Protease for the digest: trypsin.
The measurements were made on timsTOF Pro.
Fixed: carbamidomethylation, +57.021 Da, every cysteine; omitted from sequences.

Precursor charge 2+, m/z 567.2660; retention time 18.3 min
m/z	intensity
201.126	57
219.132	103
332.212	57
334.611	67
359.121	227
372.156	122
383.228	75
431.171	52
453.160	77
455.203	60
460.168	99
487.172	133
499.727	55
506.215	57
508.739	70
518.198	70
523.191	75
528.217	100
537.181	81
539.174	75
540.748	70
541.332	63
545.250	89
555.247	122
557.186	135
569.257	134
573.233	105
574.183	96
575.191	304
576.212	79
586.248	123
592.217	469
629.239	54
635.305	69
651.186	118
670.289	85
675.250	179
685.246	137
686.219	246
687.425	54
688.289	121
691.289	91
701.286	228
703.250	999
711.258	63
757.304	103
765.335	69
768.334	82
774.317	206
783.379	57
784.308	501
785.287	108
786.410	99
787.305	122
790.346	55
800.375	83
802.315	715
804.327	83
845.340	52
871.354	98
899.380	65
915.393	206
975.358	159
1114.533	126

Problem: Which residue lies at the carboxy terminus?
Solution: Valine [V].

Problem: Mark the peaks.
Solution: 201.126: y2-H2O, 219.132: y2, 332.212: y3, 460.168: b4, 487.172: int(DQDQ), 541.332: y5-H2O, 557.186: b5-H2O, 575.191: b5, 675.250: a6, 685.246: b6-H2O, 686.219: b6-NH3, 703.250: b6, 774.317: a7, 784.308: b7-H2O, 785.287: b7-NH3, 802.315: b7, 915.393: b8

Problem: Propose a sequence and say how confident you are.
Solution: TDDQDQVITV
Confidence in the match: 0.99

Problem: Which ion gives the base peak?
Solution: It is b6 at m/z 703.250: the first 6 residues (TDDQDQ), charge 1+.